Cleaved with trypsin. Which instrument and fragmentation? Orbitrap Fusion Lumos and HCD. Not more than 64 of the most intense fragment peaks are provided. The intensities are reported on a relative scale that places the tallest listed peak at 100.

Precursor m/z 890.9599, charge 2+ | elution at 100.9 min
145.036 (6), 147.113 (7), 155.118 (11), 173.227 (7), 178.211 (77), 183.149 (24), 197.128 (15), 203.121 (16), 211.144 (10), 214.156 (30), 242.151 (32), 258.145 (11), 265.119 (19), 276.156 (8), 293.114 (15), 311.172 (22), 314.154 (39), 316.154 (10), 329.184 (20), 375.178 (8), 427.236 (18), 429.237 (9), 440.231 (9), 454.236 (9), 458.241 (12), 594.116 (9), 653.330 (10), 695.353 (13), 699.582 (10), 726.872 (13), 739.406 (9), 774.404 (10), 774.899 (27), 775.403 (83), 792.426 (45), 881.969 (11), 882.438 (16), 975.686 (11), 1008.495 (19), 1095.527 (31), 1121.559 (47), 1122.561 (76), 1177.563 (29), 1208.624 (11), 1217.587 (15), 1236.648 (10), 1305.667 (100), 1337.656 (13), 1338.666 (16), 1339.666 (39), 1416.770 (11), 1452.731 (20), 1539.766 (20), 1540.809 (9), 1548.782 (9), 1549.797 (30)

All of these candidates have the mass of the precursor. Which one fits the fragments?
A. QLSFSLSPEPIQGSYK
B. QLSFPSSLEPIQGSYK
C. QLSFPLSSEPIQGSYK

Option: C; peptide: QLSFPLSSEPIQGSYK. How many b and y ions does each candidate match? 10 for A, 11 for B and 13 for C.

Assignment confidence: 0.99
Fragment assignments:
m/z 147.11: y1+
m/z 183.15: int PL-CO
m/z 211.14: int PL
m/z 214.16: a2+
m/z 242.15: b2+
m/z 311.17: b3-H2O+
m/z 329.18: b3+
m/z 454.24: y4+
m/z 458.24: b4-H2O+
m/z 653.33: y12++
m/z 726.87: y13++
m/z 774.40: y7-H2O+
m/z 775.40: y7-NH3+
m/z 792.43: y7+
m/z 881.97: p-H2O++
m/z 882.44: p-NH3++
m/z 1008.50: y9+
m/z 1095.53: y10+
m/z 1208.62: y11+
m/z 1305.67: y12+
m/z 1452.73: y13+
m/z 1539.77: y14+